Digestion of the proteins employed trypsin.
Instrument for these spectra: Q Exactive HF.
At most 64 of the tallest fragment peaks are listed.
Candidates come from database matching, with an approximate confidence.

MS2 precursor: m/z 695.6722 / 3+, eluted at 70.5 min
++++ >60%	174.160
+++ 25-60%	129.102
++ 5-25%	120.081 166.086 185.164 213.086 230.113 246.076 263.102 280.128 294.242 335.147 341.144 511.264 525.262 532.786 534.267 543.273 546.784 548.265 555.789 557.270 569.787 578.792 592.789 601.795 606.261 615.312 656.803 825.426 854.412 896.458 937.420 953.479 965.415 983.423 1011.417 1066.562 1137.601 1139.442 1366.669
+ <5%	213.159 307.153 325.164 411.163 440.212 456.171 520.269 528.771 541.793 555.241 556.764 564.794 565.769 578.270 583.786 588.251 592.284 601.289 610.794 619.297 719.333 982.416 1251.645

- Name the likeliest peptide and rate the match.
  VIDGFHGVAGLANDPDQVNF
Probability correct: 99%

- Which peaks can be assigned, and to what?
  120.08 -> imm F, 166.09 -> y1, 185.16 -> a2, 213.16 -> b2, 263.10 -> y2-NH3, 280.13 -> y2, 719.33 -> y6, 825.43 -> b8, 896.46 -> b9, 953.48 -> b10, 1066.56 -> b11, 1137.60 -> b12, 1251.65 -> b13, 1366.67 -> b14